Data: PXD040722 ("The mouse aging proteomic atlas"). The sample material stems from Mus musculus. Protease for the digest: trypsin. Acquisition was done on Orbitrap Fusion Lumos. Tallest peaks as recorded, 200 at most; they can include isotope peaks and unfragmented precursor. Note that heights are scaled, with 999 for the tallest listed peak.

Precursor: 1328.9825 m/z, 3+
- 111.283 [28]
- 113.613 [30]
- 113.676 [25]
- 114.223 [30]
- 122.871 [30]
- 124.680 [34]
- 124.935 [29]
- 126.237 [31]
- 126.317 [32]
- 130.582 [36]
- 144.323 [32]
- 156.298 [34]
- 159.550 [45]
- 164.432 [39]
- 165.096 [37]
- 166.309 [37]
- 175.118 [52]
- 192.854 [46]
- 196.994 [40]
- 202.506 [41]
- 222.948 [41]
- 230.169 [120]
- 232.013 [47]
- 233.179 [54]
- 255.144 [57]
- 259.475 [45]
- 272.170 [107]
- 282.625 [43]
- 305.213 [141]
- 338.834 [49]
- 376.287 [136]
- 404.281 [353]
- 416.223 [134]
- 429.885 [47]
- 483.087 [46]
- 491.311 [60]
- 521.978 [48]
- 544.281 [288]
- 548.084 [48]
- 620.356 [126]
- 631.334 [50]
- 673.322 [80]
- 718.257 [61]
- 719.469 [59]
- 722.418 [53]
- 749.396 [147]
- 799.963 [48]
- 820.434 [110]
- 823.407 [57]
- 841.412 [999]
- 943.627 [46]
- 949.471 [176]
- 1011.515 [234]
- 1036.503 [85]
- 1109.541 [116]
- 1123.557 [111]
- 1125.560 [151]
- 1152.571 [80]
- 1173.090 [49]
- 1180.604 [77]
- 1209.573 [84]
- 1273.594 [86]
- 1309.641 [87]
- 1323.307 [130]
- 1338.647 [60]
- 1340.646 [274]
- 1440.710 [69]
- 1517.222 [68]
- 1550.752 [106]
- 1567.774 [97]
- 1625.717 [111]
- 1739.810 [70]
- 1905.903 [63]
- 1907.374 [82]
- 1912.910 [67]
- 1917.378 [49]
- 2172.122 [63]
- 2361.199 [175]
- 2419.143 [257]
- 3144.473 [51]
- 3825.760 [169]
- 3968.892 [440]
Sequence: [TMTpro]-VSEEAESQQW[Dioxidation]DTSK[TMTpro]GDQVSQNGLPAEQGSPR, probability 0.85; alternatively something else, probability 0.15
Formula: C153[13C]14H264N44[15N]4O64 | Monoisotopic mass: 3983.9230 Da | Mass error: +0.7 ppm | Backbone bonds with an ion: 21 of 30 | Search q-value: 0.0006 | Protein: Spectrin beta chain, non-erythrocytic 1 (Sptbn1, Q62261) | Location: 2109-2139 | Residues whose order the peaks leave open: Q8-D11, T12-S13, G15-D16, S19-Q20, G22-L23, P24-A25, G28-S29
Peak annotations:
| m/z | ion |
|---|---|
| 841.41 | y8 |
| 404.28 | b1 |
| 544.28 | y5 |
| 1340.65 | y13 |
| 1011.52 | y10 |
| 949.47 | b6 |
| 1125.56 | y11 |
| 749.40 | b4 |
| 305.21 | whole tag |
| 376.29 | a1 |
| 416.22 | y4 |
| 1323.31 | precursor-NH3^3 |
| 620.36 | b3 |
| 1625.72 | b11 |
| 1123.56 | b14^2 |
| 820.43 | b5 |
| 272.17 | y2 |
| 1550.75 | y15-NH3 |
| 1567.77 | y15 |
| 1273.59 | b17^2 |
| 1036.50 | b7 |
| 1209.57 | b16^2 |
| 673.32 | y6 |
| 1180.60 | y20^2 |
| 1739.81 | y17 |
| 2172.12 | y18 |
| 1905.90 | b30^2 |
| 1338.65 | y22-NH3^2 |
| 491.31 | b2 |
| 823.41 | y8-H2O |
| 255.14 | y2-NH3 |
| 175.12 | y1 |